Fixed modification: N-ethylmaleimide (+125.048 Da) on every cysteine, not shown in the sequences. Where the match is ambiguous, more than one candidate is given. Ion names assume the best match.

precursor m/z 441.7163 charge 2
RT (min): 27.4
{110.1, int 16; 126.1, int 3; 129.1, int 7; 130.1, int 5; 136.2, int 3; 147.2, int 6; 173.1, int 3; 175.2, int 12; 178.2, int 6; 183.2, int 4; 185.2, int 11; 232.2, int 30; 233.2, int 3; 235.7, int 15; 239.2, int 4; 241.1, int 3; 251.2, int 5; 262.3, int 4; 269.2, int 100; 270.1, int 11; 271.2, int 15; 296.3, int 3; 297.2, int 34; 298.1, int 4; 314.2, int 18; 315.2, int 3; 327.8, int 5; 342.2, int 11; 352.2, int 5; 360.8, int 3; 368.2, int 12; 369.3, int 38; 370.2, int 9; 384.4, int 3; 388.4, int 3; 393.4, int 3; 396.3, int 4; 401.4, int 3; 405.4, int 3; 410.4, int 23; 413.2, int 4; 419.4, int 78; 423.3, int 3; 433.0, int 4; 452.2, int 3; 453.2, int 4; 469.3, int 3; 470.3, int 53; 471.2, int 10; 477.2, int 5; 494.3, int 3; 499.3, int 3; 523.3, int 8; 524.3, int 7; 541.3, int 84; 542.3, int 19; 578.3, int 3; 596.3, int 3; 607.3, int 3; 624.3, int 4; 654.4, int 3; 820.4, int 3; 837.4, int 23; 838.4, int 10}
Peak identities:
- y1 +R, 175.2
- y2 +G, 232.2
- y3 +H, 369.3
- y4 +T, 470.3
- y4++, 235.7
- y5 +A, 541.3
- y5++, 271.2
- y6 +L, 654.4
- b2 +CL, 342.2
- b3 +A, 413.2
- y3-NH3, 352.2
- y4-H2O, 452.2
- y4-NH3, 453.2
- y5-H2O, 523.3
- a2, 314.2
- Imm-H, 110.1
- y3 iso1, 370.2
- y4 iso1, 471.2
- y5 iso1, 542.3
Best candidate: CLATHGR
How sure: firm, 99%
Modified residues: only the fixed ones; Monoisotopic mass: 881.4178 Da; Error: +0.3 ppm; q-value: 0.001; From protein: Fatty acid synthase (FASN, P49327); Residues: 1759-1765; Taxon: Homo sapiens; Measured neutral mass: 881.418 Da

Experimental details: The study's record names Homo sapiens and Mus musculus. Sample details: extract: in-gel tryptic digest. The proteins had been digested by trypsin. Instrument: Orbitrap Fusion Lumos (fragmentation by HCD). Fragment tolerance: 0.5 m/z.